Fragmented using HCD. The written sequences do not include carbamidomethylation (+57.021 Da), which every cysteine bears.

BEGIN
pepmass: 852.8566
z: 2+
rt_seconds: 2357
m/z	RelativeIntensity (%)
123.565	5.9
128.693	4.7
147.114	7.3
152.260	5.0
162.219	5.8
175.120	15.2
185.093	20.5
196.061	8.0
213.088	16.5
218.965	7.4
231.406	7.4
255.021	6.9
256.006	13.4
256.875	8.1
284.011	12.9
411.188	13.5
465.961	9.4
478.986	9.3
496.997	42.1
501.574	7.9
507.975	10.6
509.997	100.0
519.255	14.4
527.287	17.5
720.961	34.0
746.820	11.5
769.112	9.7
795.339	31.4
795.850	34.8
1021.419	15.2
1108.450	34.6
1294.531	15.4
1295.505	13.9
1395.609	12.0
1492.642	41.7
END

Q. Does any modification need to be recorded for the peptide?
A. No, none.

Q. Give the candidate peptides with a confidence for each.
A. DPPTWSEEEDGASER
Estimated probability: 0.99
Runners-up: n/a

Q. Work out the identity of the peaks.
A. y1 175.120; a2 185.093; b2 213.088; b4 411.188; y5 519.255; y13++ 746.820; y14++ 795.339; y9 1021.419; y10 1108.450; y11 1294.531; y13 1492.642

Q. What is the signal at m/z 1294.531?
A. The peak at m/z 1294.531 comes from y11, that is, the last 11 residues (WSEEEDGASER), charge 1+.

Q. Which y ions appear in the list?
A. y1, y5, y9, y10, y11, y13 and y14.